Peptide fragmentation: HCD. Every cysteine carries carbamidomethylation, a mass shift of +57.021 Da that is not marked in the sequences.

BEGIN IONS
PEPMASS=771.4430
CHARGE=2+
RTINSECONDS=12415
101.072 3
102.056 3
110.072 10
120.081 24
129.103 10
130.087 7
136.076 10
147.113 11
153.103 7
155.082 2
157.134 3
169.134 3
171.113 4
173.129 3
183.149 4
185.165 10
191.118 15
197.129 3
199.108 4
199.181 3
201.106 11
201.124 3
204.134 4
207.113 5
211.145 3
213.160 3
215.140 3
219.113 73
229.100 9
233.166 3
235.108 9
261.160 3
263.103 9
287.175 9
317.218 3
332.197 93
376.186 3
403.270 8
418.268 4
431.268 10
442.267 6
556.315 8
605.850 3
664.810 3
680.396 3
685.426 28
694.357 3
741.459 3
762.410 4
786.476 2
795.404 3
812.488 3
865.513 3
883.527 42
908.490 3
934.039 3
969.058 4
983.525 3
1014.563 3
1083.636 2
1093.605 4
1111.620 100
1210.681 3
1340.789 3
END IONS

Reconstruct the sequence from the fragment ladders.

The precursor ion at m/z 771.4430 carries charge 2+, so its neutral mass is 1540.871 Da.

y series, reading in from the C-terminus, initial value water plus a proton (19.018):
y1 147.113: +128.095 = K
y2 204.134: +57.021 = G
y3 317.218: +113.084 = L/I
y4 418.268: +101.050 = T
y 685.426: +267.158 = unidentified residues
y 786.476: +101.050 = T
y 883.527: +97.051 = P
y 1014.563: +131.036 = M
y 1111.620: +97.057 = P
y 1210.681: +99.061 = V
Gap between the last y ion and the whole peptide (MH+): 331.20 = unidentified residues

Reading the b ions from the N-terminus, with a proton (1.007) as the start:
b2 219.113: +218.106 = a gap, perhaps A + F
b3 332.197: +113.084 = L/I
b4 431.268: +99.071 = V

These steps get as far as (218.106 Da)LVPMPT(267.158 Da)TLGK, leaving the gaps open. Read L as L or I.

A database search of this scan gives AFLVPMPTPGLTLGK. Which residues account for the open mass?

218.106 = AF (calculated 218.106)
267.158 = PGL (calculated 267.158)
Peptide mass: 1540.869 Da (calculated).

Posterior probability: 99%
Peak annotations: 1111.620 y11 | 332.197 b3 | 219.113 b2 | 883.527 y9 | 685.426 y7 | 120.081 imm(F) | 191.118 a2 | 201.106 internal-PM-CO | 147.113 y1 | 185.165 internal-LV-CO | 129.103 y1-H2O | 431.268 b4 | 229.100 internal-PM | 403.270 a4 | 556.315 y11++ | 130.087 y1-NH3 | 442.267 y9++ | 199.108 internal-PT | 1093.605 y11-H2O | 204.134 y2 | 171.113 internal-GL | 418.268 y4 | 197.129 internal-VP | 605.850 y12++ | 317.218 y3 | 1210.681 y12 | 261.160 internal-FL | 169.134 internal-VP-CO | 213.160 internal-LV | 215.140 internal-LT | 865.513 y9-H2O | 233.166 internal-FL-CO | 1014.563 y10 | 786.476 y8 | 155.082 internal-PG